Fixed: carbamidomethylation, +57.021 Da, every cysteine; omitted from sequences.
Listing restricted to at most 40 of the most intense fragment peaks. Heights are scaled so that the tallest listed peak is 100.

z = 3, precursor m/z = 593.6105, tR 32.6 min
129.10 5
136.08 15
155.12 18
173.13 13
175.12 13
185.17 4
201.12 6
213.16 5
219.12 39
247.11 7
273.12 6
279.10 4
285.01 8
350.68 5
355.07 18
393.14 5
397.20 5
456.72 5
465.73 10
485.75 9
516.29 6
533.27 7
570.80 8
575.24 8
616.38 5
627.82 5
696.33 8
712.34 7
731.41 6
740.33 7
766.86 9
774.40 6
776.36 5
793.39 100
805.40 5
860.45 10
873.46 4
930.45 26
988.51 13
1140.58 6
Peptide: M[Oxidation]VYDNPLHPYTQER [99%]
Molecular formula: C78H115N21O25S
Monoisotopic mass: 1777.8094 Da
Mass error: +0.2 ppm
Intensity explained: 63%
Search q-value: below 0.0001
Species: Gibberella zeae
Ions assigned: 136.08 Imm-Y | 175.12 y(1) | 219.12 a(2) | 247.11 b(2) | 279.10 YD internal | 393.14 YDN internal | 397.20 y(6)++ | 456.72 y(7)-H2O++ | 465.73 y(7)++ | 533.27 y(4) | 570.80 y(9)++ | 575.24 b(5)-CH4SO | 627.82 y(10)++ | 696.33 y(5) | 766.86 y(12)++ | 776.36 y(6)-NH3 | 793.39 y(6) | 930.45 y(7) | 1140.58 y(9)

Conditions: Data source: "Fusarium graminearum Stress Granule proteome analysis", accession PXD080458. Species: Fusarium graminearum. Recorded for this sample: extract: stress granule-enriched fraction. Proteins were digested with trypsin. Data acquired on Q Exactive.